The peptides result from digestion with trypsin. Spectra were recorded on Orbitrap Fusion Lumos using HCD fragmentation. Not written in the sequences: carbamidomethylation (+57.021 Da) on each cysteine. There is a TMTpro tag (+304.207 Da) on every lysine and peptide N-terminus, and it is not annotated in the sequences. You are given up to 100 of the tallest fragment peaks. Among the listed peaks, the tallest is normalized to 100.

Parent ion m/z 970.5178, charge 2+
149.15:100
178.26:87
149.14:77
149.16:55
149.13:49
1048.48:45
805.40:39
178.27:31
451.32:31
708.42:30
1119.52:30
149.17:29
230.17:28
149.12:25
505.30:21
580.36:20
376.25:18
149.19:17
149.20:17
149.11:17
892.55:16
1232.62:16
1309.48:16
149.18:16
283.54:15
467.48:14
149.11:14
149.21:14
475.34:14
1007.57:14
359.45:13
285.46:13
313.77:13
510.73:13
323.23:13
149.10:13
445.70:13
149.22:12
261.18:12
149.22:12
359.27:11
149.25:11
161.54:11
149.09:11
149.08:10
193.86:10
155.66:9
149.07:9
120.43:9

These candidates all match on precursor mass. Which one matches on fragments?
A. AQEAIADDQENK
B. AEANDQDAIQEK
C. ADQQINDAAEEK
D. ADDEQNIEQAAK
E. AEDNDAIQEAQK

Candidate B. For the b and y ions, the match counts are 2 for A, 11 for B, 3 for C, 2 for D and 3 for E.

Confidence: 99%
Fragment annotation: b1 at 376.25, y1 at 451.32, b2 at 505.30, y2 at 580.36, y3 at 708.42, b5 at 805.40, y5 at 892.55, y6 at 1007.57, b7 at 1048.48, b8 at 1119.52, b9 at 1232.62